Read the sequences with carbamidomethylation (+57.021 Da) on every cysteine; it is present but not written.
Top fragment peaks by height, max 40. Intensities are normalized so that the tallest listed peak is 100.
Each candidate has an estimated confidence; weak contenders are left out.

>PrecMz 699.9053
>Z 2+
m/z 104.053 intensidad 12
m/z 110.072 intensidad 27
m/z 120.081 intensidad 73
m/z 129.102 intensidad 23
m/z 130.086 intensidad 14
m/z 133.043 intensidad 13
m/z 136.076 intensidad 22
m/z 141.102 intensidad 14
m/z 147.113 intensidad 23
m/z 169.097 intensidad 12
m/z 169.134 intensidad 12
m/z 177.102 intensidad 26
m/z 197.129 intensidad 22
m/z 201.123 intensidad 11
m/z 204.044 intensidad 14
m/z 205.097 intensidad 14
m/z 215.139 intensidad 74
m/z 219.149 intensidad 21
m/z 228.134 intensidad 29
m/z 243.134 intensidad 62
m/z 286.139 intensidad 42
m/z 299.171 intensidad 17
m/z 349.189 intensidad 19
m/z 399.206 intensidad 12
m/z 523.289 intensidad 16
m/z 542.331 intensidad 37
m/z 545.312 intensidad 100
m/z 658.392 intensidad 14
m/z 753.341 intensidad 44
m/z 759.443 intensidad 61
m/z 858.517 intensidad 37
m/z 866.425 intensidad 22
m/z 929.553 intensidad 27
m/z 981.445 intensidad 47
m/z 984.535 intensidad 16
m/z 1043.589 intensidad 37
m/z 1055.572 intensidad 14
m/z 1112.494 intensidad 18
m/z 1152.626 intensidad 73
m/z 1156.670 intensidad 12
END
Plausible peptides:
#1 EIINAVTIPVMAK (high)
Modified residues: none
Molecular formula: C63H111N15O18S
Precursor error: +0.6 ppm
Explained intensity: 53%
Cleavages seen: 9 of 12
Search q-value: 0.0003
Protein's organism: Nematostella vectensis
Precursor neutral mass: 1397.796 Da
Residues whose order the peaks leave open: E1-I2, P9-V10, M11-A12
What each peak is:
y1 147.113
y3 349.189
y5 545.312
y6 658.392
y7 759.443
y8 858.517
y9 929.553
y10 1043.589
y11 1156.670
b2 243.134
y1-H2O 129.102
y1-NH3 130.086
y2-NH3 201.123
b5-H2O 523.289
a2 215.139
int. PV-CO 169.134
int. PV 197.129
int. IN 228.134
int. INA 299.171
int. PVMA 399.206
immonium M 104.053

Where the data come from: In terms of species, the sample is from Nematostella vectensis. Peptides were generated by digestion with trypsin. Recorded on Q Exactive. Charge deconvolution was applied to those fragments whose charge was readable.